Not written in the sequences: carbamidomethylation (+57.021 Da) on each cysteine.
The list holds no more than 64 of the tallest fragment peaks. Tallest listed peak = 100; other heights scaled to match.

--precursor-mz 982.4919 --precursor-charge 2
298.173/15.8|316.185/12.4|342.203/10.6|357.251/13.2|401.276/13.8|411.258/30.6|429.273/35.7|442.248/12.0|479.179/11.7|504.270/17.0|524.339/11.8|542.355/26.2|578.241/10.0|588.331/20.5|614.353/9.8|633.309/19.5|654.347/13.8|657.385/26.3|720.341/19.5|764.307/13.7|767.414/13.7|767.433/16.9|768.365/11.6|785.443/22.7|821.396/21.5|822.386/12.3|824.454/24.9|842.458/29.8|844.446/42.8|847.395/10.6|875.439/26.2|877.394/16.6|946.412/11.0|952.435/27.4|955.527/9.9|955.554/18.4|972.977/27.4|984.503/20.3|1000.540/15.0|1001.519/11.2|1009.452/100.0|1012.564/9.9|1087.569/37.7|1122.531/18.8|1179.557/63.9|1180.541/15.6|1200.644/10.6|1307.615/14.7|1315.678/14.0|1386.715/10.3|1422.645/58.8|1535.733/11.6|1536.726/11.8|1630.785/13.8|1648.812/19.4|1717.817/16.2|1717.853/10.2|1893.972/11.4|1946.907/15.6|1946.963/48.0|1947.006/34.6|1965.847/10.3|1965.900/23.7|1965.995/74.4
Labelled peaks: 504.270 y4, 633.309 y5, 720.341 y6, 821.396 y7, 952.435 y8, 1009.452 y9, 1122.531 y10, 1179.557 y11, 1307.615 y12, 1422.645 y13, 1535.733 y14, 768.365 y14^2, 1648.812 y15, 875.439 y16^2, 316.185 b3, 429.273 b4, 542.355 b5, 657.385 b6, 785.443 b7, 842.458 b8, 955.554 b9, 1012.564 b10, 1630.785 y15-H2O, 298.173 b3-H2O, 411.258 b4-H2O, 524.339 b5-H2O, 767.433 b7-H2O, 824.454 b8-H2O, 401.276 a4, 342.203 int. IID, 1536.726 y14 isotope
Match: TLTIIDQGIGMTSEEVEK (probable, 90%)
Modifications: none
Chemical formula: C83H142N20O32S
Calculated mass: 1962.9820 Da
Share of listed intensity explained: 55%
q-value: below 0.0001

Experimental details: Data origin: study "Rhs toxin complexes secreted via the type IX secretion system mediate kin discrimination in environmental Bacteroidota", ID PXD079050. organism=Chryseobacterium nematophagum. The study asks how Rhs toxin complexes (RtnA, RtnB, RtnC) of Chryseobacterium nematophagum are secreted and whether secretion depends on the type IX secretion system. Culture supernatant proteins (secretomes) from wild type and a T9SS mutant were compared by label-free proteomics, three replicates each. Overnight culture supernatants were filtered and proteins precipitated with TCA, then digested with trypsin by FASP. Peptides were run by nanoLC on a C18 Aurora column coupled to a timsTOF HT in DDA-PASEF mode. Experimental condition: material: culture supernatant (secreted proteins); time: overnight culture; extract: TCA precipitation. Protease used: trypsin. Instrument | timsTOF HT.